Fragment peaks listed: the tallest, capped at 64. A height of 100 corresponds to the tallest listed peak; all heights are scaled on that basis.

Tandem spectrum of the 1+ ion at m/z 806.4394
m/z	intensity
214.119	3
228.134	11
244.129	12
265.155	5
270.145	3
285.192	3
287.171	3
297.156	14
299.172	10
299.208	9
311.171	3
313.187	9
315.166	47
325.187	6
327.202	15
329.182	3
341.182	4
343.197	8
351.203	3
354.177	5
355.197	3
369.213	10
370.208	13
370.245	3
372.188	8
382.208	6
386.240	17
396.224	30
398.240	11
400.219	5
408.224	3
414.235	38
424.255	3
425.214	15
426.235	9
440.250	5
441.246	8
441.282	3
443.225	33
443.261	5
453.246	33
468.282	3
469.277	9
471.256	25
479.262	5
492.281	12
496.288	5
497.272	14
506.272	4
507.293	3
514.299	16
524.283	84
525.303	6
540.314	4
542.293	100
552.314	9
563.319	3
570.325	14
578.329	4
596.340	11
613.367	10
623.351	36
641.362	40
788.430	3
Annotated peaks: y2 +VF (265.155), y5 +VGA (492.281), y6 +A (563.319), b3 +TAA (244.129), b4 +A (315.166), b5 +V (414.235), b6 +G (471.256), b7 +A (542.293), b8 +V (641.362), b4-H2O (297.156), b5-H2O (396.224), b6-H2O (453.246), b7-H2O (524.283), b8-H2O (623.351), a4 (287.171), a5 (386.240), a6 (443.261), a7 (514.299), a8 (613.367), precursor-H2O (788.430), int(AAA) (214.119), int(AVG) (228.134), int(AAVG) (299.172), int(AAAV) (313.187), int(VGAV) (327.202)
Sequence: TAAAVGAVF
Chance of being right: 99%
Close rivals: none found
Chemical formula: C37H59N9O11
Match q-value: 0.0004
Protein's organism: Homo sapiens
Precursor neutral mass: 805.432 Da

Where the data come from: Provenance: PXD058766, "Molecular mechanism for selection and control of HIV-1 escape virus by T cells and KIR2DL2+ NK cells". The study's record names Homo sapiens and Human immunodeficiency virus 1. The peptides were analyzed without enzymatic digestion. Acquisition was done on Q Exactive HF.